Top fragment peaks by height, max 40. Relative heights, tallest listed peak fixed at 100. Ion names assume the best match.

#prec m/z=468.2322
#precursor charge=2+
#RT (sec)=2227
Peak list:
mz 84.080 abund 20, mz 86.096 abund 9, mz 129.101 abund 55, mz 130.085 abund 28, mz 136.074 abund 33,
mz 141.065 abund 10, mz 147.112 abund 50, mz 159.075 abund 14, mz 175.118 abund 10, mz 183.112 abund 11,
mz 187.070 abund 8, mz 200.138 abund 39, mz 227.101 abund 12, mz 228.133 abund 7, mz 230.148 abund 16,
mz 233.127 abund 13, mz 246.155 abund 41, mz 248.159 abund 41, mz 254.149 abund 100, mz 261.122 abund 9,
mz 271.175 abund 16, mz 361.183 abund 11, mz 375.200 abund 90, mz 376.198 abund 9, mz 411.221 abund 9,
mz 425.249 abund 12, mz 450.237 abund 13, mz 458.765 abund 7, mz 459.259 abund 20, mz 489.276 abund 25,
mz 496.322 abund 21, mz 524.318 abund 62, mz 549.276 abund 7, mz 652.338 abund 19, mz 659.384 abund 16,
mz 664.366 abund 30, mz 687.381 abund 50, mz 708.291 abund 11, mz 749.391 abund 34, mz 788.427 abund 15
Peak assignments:
84.080: K-NH3 immonium
136.074: Y immonium
159.075: a2
175.118: y1
187.070: b2
246.155: y2
361.183: y3
375.200: y6++
489.276: y4
652.338: y5
749.391: y6
Peptide call: GEPYKDAR (confidence 0.99)
Chemical formula: C40H62N12O14; Cleavages seen: 6 of 7; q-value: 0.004

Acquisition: Experimental condition: organism: Saccharomyces cerevisiae. Proteins were cut into peptides with trypsin. Fragmentation was done with HCD.